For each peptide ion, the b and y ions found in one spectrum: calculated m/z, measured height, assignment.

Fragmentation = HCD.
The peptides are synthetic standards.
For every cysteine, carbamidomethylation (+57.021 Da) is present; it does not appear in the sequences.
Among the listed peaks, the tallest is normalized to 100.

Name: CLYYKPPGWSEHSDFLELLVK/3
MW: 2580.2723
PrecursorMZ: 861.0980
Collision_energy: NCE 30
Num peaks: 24
147.113 15 y(1)+
246.181 14 y(2)+
274.122 39 b(2)+
359.265 6 y(3)+
437.185 44 b(3)+
472.349 6 y(4)+
600.249 8 b(4)+
600.835 12 y(10)++
728.344 2 b(5)+
759.845 3 b(12)++
830.422 3 y(14)++
878.949 11 y(15)++
927.475 100 y(16)++
934.409 6 b(15)++
976.571 3 y(8)+
990.951 8 b(16)++
991.523 23 y(17)++
1055.472 21 b(17)++
1063.603 15 y(9)+
1073.054 9 y(18)++
1112.014 17 b(18)++
1154.586 15 y(19)++
1200.662 3 y(10)+
1381.625 3 b(11)+

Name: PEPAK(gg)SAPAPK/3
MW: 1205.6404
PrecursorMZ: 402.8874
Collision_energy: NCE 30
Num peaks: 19
147.113 8 y(1)+
206.631 15 y(4)++
227.103 50 b(2)+
242.150 1 y(5)++
244.166 100 y(2)+
315.203 12 y(3)+
319.169 4 b(5)++
324.155 4 b(3)+
362.685 2 b(6)++
395.193 13 b(4)+
406.735 2 y(7)++
412.255 52 y(4)+
483.293 9 y(5)+
490.780 8 y(9)++
570.325 30 y(6)+
637.330 2 b(5)+
724.362 2 b(6)+
812.462 1 y(7)+
883.500 2 y(8)+

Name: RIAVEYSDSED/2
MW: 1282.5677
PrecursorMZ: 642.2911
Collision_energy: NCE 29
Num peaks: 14
134.045 15 y(1)+
263.087 13 y(2)+
341.230 14 b(3)+
350.119 10 y(3)+
366.706 5 b(6)++
440.298 45 b(4)+
511.251 8 b(9)++
569.341 90 b(5)+
715.242 5 y(6)+
732.404 74 b(6)+
819.436 34 b(7)+
934.463 100 b(8)+
1021.495 60 b(9)+
1150.537 11 b(10)+

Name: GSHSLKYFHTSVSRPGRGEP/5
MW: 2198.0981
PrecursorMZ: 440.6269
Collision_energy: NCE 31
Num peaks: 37
116.071 2 y(1)+
145.061 6 b(2)+
256.809 17 y(7)+++
282.120 17 b(3)+
285.819 3 y(8)+++
305.669 3 b(6)++
306.659 1 y(6)++
353.179 14 b(9)+++
369.152 23 b(4)+
381.535 3 y(11)+++
384.709 100 y(7)++
386.861 6 b(10)+++
387.201 9 b(7)++
415.872 4 b(11)+++
427.222 24 y(12)+++
428.225 93 y(8)++
458.236 9 y(4)+
460.735 6 b(8)++
476.244 9 y(13)+++
477.759 57 y(9)++
477.905 2 b(13)+++
482.236 9 b(5)+
521.275 74 y(10)++
529.264 18 b(9)++
530.599 13 y(14)+++
562.290 2 b(15)+++
571.799 41 y(11)++
573.297 6 y(15)+++
579.788 3 b(10)++
610.331 2 b(6)+
612.310 3 y(6)+
623.304 6 b(11)++
640.003 2 y(17)+++
640.329 13 y(12)++
713.863 3 y(13)++
795.395 3 y(14)++
871.442 5 b(16)++

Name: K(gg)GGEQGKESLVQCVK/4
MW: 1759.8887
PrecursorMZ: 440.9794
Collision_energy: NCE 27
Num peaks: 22
147.113 19 y(1)+
246.181 7 y(2)+
267.639 4 y(4)++
300.167 8 b(2)+
317.173 6 y(5)++
339.165 4 b(9)+++
357.188 7 b(3)+
400.206 4 b(7)++
406.212 30 y(3)+
425.896 2 y(11)+++
464.728 9 b(8)++
486.231 13 b(4)+
508.244 67 b(9)++
534.270 100 y(4)+
545.800 2 y(9)++
564.786 71 b(10)++
574.311 8 y(10)++
614.289 15 b(5)+
633.339 35 y(5)+
671.311 8 b(6)+
799.406 6 b(7)+
928.448 5 b(8)+

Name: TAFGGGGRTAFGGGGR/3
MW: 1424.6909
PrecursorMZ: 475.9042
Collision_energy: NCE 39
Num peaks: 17
173.092 28 b(2)+
175.119 17 y(1)+
232.140 2 y(2)+
289.162 2 y(3)+
346.183 5 y(4)+
403.205 20 y(5)+
468.244 3 y(10)++
496.755 5 y(11)++
512.254 1 b(11)++
525.265 23 y(12)++
550.273 21 y(6)+
553.776 100 y(13)++
621.310 16 y(7)+
627.310 57 y(14)++
662.829 7 y(15)++
704.347 7 b(8)+
722.358 21 y(8)+

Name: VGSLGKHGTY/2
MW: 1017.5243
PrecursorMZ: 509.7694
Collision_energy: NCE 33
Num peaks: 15
157.097 35 b(2)+
182.081 17 y(1)+
244.129 26 b(3)+
283.129 9 y(2)+
331.666 4 y(6)++
340.150 9 y(3)+
388.208 26 y(7)++
431.725 17 y(8)++
460.235 35 y(9)++
477.209 48 y(4)+
605.304 17 y(5)+
662.326 100 y(6)+
775.410 48 y(7)+
862.442 22 y(8)+
919.463 48 y(9)+